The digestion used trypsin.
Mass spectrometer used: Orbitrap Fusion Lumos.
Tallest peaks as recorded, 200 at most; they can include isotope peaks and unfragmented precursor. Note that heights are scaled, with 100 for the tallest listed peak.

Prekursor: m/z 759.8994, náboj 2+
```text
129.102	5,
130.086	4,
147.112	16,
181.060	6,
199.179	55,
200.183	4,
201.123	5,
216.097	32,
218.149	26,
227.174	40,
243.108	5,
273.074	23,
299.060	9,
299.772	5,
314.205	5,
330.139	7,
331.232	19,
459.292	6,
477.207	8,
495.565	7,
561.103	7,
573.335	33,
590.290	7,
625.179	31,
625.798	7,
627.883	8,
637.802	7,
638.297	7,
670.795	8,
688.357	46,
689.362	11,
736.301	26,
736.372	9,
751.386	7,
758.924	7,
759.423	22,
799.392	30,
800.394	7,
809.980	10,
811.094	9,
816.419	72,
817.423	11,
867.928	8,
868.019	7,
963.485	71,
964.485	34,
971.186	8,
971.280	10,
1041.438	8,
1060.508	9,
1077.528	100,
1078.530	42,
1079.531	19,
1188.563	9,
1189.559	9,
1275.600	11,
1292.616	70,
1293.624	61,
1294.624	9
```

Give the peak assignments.
y1+ at 147.112; y2+ at 218.149; y3+ at 331.232; y4+ at 459.292; y5+ at 573.335; y6+ at 688.357; y7+ at 816.419; y8+ at 963.485; y9+ at 1077.528; y11+ at 1292.616; b2+ at 227.174; b3+ at 314.205; b9+ at 1060.508; b10+ at 1188.563; y1-H2O+ at 129.102; y1-NH3+ at 130.086; y2-NH3+ at 201.123; y7-NH3+ at 799.392; y11-NH3+ at 1275.600; y11-H2O++ at 637.802; y11-NH3++ at 638.297; a2+ at 199.179; parent-NH3++ at 751.386; int. SQ at 216.097; int. QN at 243.108; int. SQN at 330.139; int. SQNF at 477.207; a2+ isotope at 200.183; y6+ isotope at 689.362; y7-NH3+ isotope at 800.394; y7+ isotope at 817.423; y8+ isotope at 964.485; y9+ isotope at 1078.530; y9+ 2nd isotope at 1079.531; b10+ isotope at 1189.559; y11+ isotope at 1293.624; y11+ 2nd isotope at 1294.624

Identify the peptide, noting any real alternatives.
LLSQNFQDNQIAK
Estimated confidence: 0.99